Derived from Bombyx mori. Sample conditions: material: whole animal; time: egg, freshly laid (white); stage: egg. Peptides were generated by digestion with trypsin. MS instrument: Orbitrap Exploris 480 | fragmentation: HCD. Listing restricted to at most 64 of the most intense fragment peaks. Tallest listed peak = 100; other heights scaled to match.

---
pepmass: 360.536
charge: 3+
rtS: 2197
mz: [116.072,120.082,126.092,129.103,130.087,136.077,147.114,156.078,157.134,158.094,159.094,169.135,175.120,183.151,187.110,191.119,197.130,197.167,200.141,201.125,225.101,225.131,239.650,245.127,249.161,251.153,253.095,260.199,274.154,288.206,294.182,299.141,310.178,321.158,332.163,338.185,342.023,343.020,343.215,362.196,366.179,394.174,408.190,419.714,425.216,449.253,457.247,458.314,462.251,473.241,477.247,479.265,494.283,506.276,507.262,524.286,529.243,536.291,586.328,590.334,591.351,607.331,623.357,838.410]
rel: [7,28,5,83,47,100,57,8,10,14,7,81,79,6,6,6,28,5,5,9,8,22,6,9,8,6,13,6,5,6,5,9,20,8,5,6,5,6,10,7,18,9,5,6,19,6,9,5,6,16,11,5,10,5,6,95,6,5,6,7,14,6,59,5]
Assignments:
147.11 → y1
310.18 → y2
473.24 → y3
586.33 → y4
362.20 → y5++
838.41 → y6
419.71 → y6++
129.10 → y1-H2O
130.09 → y1-NH3
477.25 → b4-NH3
590.33 → b5-NH3
366.18 → internal IDH
479.27 → internal IDHL
529.24 → internal DHLY
136.08 → imm. Y
Call: KIDHLYYK (confidence 99%)
Modified residues: none
Chemical formula: C52H78N12O13
Calculated monoisotopic mass: 1078.5811 Da
Cleavages seen: 6 of 7
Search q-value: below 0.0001
Stretches of unproven order: K1-I2